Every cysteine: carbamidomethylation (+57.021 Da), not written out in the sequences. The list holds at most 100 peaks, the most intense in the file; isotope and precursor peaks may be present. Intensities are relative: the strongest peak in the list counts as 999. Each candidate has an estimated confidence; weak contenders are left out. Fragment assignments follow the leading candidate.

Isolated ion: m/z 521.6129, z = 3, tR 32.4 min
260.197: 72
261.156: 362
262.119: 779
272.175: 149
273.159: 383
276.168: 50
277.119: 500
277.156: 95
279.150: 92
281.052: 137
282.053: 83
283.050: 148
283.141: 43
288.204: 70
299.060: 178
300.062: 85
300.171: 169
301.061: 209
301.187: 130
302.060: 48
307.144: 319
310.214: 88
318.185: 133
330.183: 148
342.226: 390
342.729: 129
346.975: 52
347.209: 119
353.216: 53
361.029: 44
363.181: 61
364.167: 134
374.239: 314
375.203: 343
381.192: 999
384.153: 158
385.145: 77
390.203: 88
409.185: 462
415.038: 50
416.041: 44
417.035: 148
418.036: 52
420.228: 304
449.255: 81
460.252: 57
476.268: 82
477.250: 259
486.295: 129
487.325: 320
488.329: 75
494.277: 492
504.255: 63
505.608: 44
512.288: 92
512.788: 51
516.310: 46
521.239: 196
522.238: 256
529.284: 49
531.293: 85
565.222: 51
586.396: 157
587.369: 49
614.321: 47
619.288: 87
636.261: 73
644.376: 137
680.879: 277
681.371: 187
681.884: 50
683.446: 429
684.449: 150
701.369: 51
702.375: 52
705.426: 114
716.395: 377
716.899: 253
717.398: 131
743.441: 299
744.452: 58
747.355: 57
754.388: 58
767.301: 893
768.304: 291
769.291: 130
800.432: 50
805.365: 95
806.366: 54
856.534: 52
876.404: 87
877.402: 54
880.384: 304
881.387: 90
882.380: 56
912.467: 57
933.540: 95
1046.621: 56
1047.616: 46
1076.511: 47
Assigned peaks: 261.16 y_3 +GGK; 374.24 y_4 +I; 487.33 y_5 +I; 586.40 y_6 +V; 683.45 y_7 +P; 342.23 y_7²⁺; 933.54 y_9 +D(+21.98)I; 1046.62 y_10 +I; 680.88 y_13²⁺ +GEQ; 716.40 y_14²⁺ +A; 767.30 b_7; 880.38 b_8 +I; 1076.51 b_10 +PV; 310.21 internal-IPV; 342.73 y_7²⁺ iso1; 488.33 y_5 iso1; 684.45 y_7 iso1; 716.90 y_14²⁺ iso1; 717.40 y_14²⁺ iso2; 768.30 b_7 iso1; 881.39 b_8 iso1; 1047.62 y_10 iso1
Peptide: MAGEQIDIPVIIGGK, carrying a sodium ion in place of a proton (+21.982 Da) at an undetermined site
Probability: 0.90
Lower-ranked matches: nothing close
Neutral mass: 1561.817 Da

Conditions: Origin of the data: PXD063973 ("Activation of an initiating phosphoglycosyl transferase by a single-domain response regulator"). Sample: Myxococcus xanthus DK 1622. Sample conditions: strain: DK1622 background; material: cells. Digestion of the proteins employed trypsin. Instrument: Orbitrap Exploris 480; fragmentation: HCD.